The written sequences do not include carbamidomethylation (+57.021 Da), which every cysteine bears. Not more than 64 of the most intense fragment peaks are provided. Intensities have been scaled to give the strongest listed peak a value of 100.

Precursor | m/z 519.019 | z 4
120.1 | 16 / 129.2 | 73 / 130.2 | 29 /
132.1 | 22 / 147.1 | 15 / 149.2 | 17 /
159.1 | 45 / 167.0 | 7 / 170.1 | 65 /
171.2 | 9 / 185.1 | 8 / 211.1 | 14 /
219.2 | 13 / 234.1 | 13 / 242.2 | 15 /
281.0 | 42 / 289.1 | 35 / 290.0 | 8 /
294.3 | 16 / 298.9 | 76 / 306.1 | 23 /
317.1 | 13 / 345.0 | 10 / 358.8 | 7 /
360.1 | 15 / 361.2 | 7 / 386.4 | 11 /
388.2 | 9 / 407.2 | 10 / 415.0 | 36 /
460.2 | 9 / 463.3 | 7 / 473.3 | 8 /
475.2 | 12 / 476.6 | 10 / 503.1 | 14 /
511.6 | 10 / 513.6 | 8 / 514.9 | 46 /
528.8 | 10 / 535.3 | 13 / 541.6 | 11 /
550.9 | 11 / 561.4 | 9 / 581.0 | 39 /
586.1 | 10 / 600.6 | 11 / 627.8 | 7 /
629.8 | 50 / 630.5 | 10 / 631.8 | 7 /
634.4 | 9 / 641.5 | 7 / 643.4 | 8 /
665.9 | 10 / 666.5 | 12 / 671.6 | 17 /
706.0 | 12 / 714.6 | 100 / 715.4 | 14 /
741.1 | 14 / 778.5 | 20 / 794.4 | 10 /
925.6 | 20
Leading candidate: WFALKPMNCPGHVQIFK (0.99)
Monoisotopic mass: 2072.0488 Da | Matched intensity: 44% | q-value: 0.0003 | Protein: Threonine--tRNA ligase (thrS, A0A2N9AS65) | Species: Methylorubrum extorquens | Observed mass: 2072.047 Da
Peak annotations: y1 (147.1) | y2 (294.3) | y3 (407.2) | y4 (535.3) | y5 (634.4) | y6 2+ (386.4) | y7 2+ (415.0) | y8 (925.6) | y8 2+ (463.3) | y10 2+ (600.6) | y11 2+ (665.9) | y12 2+ (714.6) | y13 2+ (778.5) | y15 3+ (581.0) | y16 3+ (629.8) | y1-H2O (129.2) | parent-H2O 4+ (514.9) | imm(F) (120.1) | imm(W) (159.1)

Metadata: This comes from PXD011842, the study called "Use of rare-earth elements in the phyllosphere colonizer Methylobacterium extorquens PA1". The sample under study is from Methylorubrum extorquens PA1. Recorded for this sample: strain: PA1; material: bacterial cells. Cleaved with trypsin. Setup: Orbitrap Fusion, HCD. Low-resolution MS/MS; allow 0.5 m/z on fragment masses.